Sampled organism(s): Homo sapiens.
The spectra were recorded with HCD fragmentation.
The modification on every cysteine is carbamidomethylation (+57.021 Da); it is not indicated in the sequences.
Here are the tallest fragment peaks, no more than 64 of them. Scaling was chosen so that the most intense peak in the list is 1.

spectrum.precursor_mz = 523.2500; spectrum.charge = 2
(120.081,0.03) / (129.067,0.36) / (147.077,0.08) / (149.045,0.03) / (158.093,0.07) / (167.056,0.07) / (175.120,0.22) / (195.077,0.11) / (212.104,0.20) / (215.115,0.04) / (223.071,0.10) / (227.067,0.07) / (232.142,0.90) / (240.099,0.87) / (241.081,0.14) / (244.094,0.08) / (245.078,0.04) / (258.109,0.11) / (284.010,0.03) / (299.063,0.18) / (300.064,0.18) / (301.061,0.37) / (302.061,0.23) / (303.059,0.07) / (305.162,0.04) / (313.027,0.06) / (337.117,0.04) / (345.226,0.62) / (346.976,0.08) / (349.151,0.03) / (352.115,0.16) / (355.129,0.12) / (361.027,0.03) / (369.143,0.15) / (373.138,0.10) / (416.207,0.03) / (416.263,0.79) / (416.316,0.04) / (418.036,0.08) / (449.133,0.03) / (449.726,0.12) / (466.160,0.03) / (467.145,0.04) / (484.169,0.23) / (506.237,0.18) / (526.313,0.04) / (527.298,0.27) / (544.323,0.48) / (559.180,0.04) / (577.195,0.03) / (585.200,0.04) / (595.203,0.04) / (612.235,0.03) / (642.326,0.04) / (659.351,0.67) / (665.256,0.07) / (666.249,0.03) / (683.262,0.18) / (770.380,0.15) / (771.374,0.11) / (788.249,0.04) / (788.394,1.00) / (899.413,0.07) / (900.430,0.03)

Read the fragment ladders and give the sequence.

In neutral form, the 2+ precursor at m/z 523.2500 has a mass of 1044.485 Da.

y series, reading in from the C-terminus, initial value water plus a proton (19.018):
y1 175.120: +156.102 = R
y2 232.142: +57.022 = G
y3 345.226: +113.084 = L/I
y4 416.263: +71.037 = A
y5 544.323: +128.060 = Q
y6 659.351: +115.028 = D
y7 788.394: +129.043 = E
Subtract the last y ion from the whole peptide (MH+): 257.10 = a mass that would fit A + W, or C(+57.02) + P, or E + Q

From these steps alone: {257.10}EDQALGR. I and L are not distinguished.

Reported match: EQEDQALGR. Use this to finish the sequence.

257.10 = EQ (calculated 257.101)
Calculated mass 1044.484 Da; observed 1044.485 Da.

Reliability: 0.99
Peak annotations: y1-NH3 158.093; y1 175.120; y2-NH3 215.115; int(ED-H2O) 227.067; y2 232.142; b2-H2O 240.099; b2-NH3 241.081; int(DQ) 244.094; int(ED) 245.078; b2 258.109; y3 345.226; int(QED-H2O) 355.129; b3-H2O 369.143; int(QED) 373.138; y4 416.263; y8-H2O(2+) 449.726; b4-H2O 484.169; y5-NH3 527.298; y5 544.323; b5-H2O 612.235; y6-NH3 642.326; y6 659.351; b6-H2O 683.262; y7-H2O 770.380; y7-NH3 771.374; y7 788.394